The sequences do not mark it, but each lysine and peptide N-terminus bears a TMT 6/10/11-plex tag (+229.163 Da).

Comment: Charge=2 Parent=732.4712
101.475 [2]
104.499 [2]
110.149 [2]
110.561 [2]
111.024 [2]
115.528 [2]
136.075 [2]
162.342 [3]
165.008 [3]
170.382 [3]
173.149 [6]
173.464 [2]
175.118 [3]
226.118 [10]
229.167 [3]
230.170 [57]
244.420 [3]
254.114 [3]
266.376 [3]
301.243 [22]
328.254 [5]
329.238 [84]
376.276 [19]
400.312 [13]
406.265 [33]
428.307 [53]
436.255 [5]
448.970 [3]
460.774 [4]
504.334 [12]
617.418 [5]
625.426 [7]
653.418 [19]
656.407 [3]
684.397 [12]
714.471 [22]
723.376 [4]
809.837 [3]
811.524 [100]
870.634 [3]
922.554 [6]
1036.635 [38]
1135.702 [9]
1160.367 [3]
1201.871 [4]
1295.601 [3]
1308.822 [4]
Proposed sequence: VVPQPPLQK 99%
PTMs: only the fixed ones; Formula: C63[13C]8H120N14[15N]2O16; Calculated mass: 1462.9277 Da; Precursor error: +0.1 ppm; Backbone bonds with an ion: 7 of 8; Species: Canis lupus; Neutral mass: 1462.928 Da
Peak identities:
y1	376.28
y2	504.33
y3	617.42
y4	714.47
y5	811.52
y5^2+	406.27
y7	1036.64
y8	1135.70
b1	329.24
b2	428.31
b4	653.42
y6-NH3	922.55
a1	301.24
a2	400.31
a4	625.43
int. PQ	226.12
int. QPPL	436.26
cleaved tag	230.17

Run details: Sample organism: Canis lupus familiaris. The sample: strain: MDCK-II. Digestion protease: trypsin. Mass spectrometer: Orbitrap Fusion Lumos.